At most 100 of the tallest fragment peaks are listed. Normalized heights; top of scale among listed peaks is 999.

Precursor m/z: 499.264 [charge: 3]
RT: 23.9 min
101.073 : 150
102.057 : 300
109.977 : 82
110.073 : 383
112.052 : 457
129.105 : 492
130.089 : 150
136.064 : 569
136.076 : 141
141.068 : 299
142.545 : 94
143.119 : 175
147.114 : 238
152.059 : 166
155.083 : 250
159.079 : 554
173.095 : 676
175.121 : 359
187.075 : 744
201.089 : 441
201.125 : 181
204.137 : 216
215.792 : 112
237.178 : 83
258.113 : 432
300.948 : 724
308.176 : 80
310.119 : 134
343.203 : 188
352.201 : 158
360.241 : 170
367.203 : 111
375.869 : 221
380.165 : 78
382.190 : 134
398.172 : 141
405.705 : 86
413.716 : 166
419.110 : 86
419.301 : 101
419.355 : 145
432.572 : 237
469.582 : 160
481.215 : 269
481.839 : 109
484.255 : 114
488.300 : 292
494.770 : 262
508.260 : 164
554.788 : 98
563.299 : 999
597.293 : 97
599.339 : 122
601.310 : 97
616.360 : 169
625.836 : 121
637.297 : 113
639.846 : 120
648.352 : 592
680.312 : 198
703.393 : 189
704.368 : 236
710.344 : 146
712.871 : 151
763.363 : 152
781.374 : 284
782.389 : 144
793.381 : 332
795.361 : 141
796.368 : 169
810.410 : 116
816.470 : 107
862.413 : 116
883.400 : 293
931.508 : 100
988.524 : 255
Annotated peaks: y1 at 175.121 | y2 at 360.241 | y3 at 488.300 | y4 at 616.360 | y5 at 703.393 | y5++ at 352.201 | y6 at 816.470 | y7 at 931.508 | y8 at 988.524 | y8++ at 494.770 | y9++ at 563.299 | y11++ at 648.352 | y11+++ at 432.572 | y12++ at 712.871 | b2 at 201.089 | b3 at 258.113 | b5 at 508.260 | b7 at 680.312 | y4-NH3 at 599.339 | y9-NH3++ at 554.788 | y11-NH3++ at 639.846 | y12-NH3++ at 704.368 | b9-H2O at 862.413 | a2 at 173.095 | int. GIH at 308.176 | int. HGD at 310.119 | imm Q at 101.073 | imm E at 102.057 | imm H at 110.073
Sequence: AEGIHGDLSQQK(cam)R (0.90)
Calculated mass: 1494.7539 Da
Explained intensity: 43%
Bonds covered: 12 of 12
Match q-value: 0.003
Order taken from the database: none

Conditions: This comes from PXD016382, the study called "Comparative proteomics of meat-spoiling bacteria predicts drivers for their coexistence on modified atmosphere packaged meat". The sample: material: bacterial cells; medium: meat simulation medium; time: exponential growth phase. The proteins had been digested by trypsin. Mass spectrometer: Q Exactive HF-X. Fragmentation method: HCD.